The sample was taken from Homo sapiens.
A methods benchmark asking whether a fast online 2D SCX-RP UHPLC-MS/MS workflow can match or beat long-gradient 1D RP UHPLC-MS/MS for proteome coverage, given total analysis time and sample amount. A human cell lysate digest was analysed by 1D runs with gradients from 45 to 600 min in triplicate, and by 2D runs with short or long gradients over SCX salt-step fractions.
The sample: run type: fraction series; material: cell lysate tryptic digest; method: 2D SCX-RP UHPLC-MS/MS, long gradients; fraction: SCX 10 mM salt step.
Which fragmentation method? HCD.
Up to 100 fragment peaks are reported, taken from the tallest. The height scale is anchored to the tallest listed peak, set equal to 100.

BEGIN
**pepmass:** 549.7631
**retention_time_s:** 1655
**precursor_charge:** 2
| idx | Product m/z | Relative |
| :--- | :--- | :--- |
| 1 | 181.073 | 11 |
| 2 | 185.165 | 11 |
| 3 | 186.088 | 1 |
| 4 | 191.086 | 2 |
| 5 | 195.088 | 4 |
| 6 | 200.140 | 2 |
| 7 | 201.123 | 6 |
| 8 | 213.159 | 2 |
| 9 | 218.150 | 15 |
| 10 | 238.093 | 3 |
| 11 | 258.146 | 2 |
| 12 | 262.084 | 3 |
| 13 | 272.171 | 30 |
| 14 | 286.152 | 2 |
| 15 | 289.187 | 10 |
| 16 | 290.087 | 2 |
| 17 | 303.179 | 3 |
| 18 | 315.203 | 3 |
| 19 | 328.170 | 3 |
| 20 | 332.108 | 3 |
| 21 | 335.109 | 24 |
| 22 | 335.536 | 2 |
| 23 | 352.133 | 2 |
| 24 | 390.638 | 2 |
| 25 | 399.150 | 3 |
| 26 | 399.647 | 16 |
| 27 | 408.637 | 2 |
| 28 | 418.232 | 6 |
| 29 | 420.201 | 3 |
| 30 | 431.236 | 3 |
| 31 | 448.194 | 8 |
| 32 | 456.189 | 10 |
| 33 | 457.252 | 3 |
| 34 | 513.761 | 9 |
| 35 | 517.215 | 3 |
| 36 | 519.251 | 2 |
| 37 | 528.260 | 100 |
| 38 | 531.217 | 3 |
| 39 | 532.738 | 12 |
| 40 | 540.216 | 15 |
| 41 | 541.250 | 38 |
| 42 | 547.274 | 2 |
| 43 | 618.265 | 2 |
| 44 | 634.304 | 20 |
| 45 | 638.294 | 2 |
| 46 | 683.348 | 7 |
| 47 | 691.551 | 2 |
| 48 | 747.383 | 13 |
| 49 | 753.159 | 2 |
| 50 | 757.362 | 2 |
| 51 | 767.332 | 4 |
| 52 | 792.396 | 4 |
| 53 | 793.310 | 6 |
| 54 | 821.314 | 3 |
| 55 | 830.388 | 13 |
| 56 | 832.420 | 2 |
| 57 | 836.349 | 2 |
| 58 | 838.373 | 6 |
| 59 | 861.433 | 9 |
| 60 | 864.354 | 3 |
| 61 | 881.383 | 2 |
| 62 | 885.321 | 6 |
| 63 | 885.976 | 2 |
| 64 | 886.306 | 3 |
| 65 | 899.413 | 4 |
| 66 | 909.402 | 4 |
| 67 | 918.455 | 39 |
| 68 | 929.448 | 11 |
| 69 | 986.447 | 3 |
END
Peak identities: y2 at 218.15, y3 at 289.19, y4 at 418.23, y5 at 547.27, y6 at 634.30, y7 at 747.38, y8 at 861.43, y9 at 918.46, b1 at 181.07, b2 at 238.09, b3 at 352.13, b8 at 881.38, y2-18 at 200.14, y2-17 at 201.12, b3-17 at 335.11, b4-17 at 448.19, b7-17 at 793.31, b8-17 at 864.35, parent-17^2 at 541.25
Match: [+43.0058]-HGNLSEEAAK
Conf.: 99%
Not ruled out: none in contention
Modifications: carbamylation on the N-terminus; Chemical formula: C44H71N15O18; Calculated mass: 1097.5102 Da; Precursor mass error: +1.4 ppm; Cleavages seen: 8 of 9; Precursor neutral mass: 1097.512 Da; Residues the ladder does not order: A9-K10